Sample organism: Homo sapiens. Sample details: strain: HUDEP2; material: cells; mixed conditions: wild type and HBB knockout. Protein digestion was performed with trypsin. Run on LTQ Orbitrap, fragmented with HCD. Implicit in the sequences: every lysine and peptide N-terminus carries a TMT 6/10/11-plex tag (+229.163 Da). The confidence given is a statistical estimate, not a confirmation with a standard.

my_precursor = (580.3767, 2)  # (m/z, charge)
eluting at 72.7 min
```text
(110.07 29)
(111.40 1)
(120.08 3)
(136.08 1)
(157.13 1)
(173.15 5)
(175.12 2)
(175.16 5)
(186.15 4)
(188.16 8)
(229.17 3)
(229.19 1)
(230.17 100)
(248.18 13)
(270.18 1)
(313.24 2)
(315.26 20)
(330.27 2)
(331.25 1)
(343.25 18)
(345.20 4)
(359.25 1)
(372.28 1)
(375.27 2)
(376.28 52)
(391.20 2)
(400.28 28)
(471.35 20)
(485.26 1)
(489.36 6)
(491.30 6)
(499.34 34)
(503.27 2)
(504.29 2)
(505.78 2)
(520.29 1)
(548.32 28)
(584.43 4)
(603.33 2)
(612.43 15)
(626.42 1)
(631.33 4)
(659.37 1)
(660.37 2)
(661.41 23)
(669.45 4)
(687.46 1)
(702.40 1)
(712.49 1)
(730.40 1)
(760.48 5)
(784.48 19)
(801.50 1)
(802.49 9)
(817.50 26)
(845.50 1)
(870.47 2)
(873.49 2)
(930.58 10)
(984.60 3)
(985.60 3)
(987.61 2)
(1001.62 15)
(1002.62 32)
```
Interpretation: LGVIGDK
Estimated confidence: 0.99
Modified residues: only the fixed ones
Formula: C47[13C]8H96N10[15N]2O14
Calculated mass: 1158.7378 Da
Precursor mass error: +0.9 ppm
Explained intensity: 67%
Bond coverage: 6 of 6
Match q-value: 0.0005
Species: Homo sapiens
Observed mass: 1158.739 Da
Order not fixed by the main ion series: none
Fragment matches:
```text
(110.07 29) "unassigned"
(111.40 1) "unassigned"
(120.08 3) "unassigned"
(136.08 1) "unassigned"
(157.13 1) "unassigned"
(173.15 5) "unassigned"
(175.12 2) "unassigned"
(175.16 5) "unassigned"
(186.15 4) "unassigned"
(188.16 8) "unassigned"
(229.17 3) "unassigned"
(229.19 1) "unassigned"
(230.17 100) "whole tag"
(248.18 13) "unassigned"
(270.18 1) "internal-GVI"
(313.24 2) "unassigned"
(315.26 20) "a1"
(330.27 2) "unassigned"
(331.25 1) "unassigned"
(343.25 18) "b1"
(345.20 4) "unassigned"
(359.25 1) "y1-17"
(372.28 1) "a2"
(375.27 2) "unassigned"
(376.28 52) "y1"
(391.20 2) "unassigned"
(400.28 28) "b2"
(471.35 20) "a3"
(485.26 1) "unassigned"
(489.36 6) "unassigned"
(491.30 6) "y2"
(499.34 34) "b3"
(503.27 2) "unassigned"
(504.29 2) "unassigned"
(505.78 2) "unassigned"
(520.29 1) "unassigned"
(548.32 28) "y3"
(584.43 4) "a4"
(603.33 2) "unassigned"
(612.43 15) "b4"
(626.42 1) "unassigned"
(631.33 4) "unassigned"
(659.37 1) "unassigned"
(660.37 2) "unassigned"
(661.41 23) "y4"
(669.45 4) "b5"
(687.46 1) "unassigned"
(702.40 1) "unassigned"
(712.49 1) "unassigned"
(730.40 1) "unassigned"
(760.48 5) "y5"
(784.48 19) "b6"
(801.50 1) "unassigned"
(802.49 9) "unassigned"
(817.50 26) "y6"
(845.50 1) "unassigned"
(870.47 2) "unassigned"
(873.49 2) "unassigned"
(930.58 10) "unassigned"
(984.60 3) "unassigned"
(985.60 3) "unassigned"
(987.61 2) "unassigned"
(1001.62 15) "unassigned"
(1002.62 32) "unassigned"
```